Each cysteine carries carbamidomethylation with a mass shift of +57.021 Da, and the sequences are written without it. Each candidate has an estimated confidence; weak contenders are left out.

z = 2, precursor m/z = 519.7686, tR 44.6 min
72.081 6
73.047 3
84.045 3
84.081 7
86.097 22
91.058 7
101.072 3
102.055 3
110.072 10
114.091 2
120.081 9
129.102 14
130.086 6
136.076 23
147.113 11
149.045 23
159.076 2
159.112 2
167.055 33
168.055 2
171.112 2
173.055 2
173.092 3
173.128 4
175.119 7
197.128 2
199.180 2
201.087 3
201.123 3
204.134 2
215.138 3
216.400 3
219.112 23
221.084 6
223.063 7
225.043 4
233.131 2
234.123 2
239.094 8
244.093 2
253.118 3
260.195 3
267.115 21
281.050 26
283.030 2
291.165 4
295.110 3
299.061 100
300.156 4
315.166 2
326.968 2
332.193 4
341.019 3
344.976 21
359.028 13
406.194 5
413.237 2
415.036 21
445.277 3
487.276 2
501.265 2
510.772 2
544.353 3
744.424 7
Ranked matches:
1. YMAEVLQGK (secure)
Molecular formula: C46H75N11O14S | Calculated monoisotopic mass: 1037.5216 Da | Matched intensity: 27% | Cleavages seen: 5 of 8 | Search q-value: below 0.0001 | Protein match: B box and SPRY domain-containing protein (Bspry, Q80YW5) | Residues: 135-143 | Protein's organism: Mus musculus | Observed mass: 1037.523 Da | Residues the ladder does not order: Y1-M2, A3-V5
Peak assignments:
mz,ion
72.081,immonium V
84.045,immonium E-H2O
84.081,immonium K-NH3
86.097,immonium L/I
101.072,immonium Q
102.055,immonium E
129.102,y1-H2O
130.086,y1-NH3
136.076,immonium Y
147.113,y1
204.134,y2
267.115,a2
295.110,b2
300.156,AEV internal
315.166,y3-NH3
332.193,y3
413.237,AEVL internal
445.277,y4
744.424,y7

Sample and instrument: Species sampled: Mus musculus. Jejunum enterocyte lysates (Triton X-100/NP40); lactose-agarose pull-down with on-bead trypsin/LysC digestion, or Gal3-His Ni-NTA pull-down, SDS-PAGE band, in-gel digestion, StageTip desalting; nanoLC-MS/MS on Q Exactive HF-X or Orbitrap Fusion. Experimental condition: strain: C57BL/6; material: jejunum enterocytes. The enzyme used for digestion was trypsin. Method used for fragmentation: HCD.